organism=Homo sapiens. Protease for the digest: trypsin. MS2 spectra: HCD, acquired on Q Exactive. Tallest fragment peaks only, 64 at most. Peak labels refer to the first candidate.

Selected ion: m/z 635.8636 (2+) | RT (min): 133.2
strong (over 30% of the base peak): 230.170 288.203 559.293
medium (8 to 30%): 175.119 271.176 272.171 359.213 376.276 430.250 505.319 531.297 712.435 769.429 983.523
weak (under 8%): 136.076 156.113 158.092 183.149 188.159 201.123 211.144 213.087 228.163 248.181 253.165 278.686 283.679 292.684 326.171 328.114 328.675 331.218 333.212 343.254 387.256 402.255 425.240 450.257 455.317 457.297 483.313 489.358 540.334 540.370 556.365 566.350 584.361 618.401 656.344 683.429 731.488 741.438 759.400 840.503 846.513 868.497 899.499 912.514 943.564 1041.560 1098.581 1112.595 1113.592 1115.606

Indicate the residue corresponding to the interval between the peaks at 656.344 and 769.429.
The separation is 113.085, consistent with leucine or isoleucine (L/I) at residue mass 113.084.

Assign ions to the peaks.
| m/z | ion |
|---|---|
| 175.119 | y1 |
| 288.203 | y2 |
| 712.435 | y6 |
| 912.514 | y8 |
| 359.213 | b1 |
| 430.250 | b2 |
| 559.293 | b3 |
| 656.344 | b4 |
| 769.429 | b5 |
| 868.497 | b6 |
| 983.523 | b7 |
| 158.092 | y1-NH3 |
| 271.176 | y2-NH3 |
| 331.218 | a1 |
| 402.255 | a2 |
| 531.297 | a3 |
| 741.438 | a5 |
| 840.503 | a6 |
| 183.149 | int(PL-CO) |
| 211.144 | int(PL) |
| 425.240 | int(PLVD) |
| 230.170 | intact tag |

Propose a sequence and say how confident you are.
[TMT6plex]-EAEPLVDIR (confidence 99%)

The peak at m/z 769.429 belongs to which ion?
m/z 769.429 = b5; the first 5 residues (EAEPL), charge 1+.